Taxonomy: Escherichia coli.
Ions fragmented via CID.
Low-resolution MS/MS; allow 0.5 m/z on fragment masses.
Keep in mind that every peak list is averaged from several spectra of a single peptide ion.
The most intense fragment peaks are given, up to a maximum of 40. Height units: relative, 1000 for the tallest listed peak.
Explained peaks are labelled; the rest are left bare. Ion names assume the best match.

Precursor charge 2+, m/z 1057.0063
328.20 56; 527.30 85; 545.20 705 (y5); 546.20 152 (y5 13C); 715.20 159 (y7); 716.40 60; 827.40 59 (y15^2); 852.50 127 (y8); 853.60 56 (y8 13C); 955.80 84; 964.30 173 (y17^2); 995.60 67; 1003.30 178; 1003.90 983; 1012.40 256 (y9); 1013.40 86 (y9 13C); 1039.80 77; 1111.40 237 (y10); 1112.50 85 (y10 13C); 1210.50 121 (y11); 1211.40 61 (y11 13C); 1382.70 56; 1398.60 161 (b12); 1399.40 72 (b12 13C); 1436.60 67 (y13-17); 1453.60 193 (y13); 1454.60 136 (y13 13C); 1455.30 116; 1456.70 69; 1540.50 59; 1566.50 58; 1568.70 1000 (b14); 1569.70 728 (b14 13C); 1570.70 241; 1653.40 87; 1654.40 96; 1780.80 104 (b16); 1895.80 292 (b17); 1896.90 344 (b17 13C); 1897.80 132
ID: SVC(cam)ISINEVVC(cam)HGIPDDAK 99%
Mods: carbamidomethylation on C3 and carbamidomethylation on C11
Elemental formula: C88H145N25O31S2
Theoretical neutral mass: 2111.9980 Da
Share of listed intensity explained: 68%
Bonds covered: 11 of 18
Order not fixed by the main ion series: S1-V2, C3-I4, S5-I6, N7-E8, G13-I14, P15-D16, A18-K19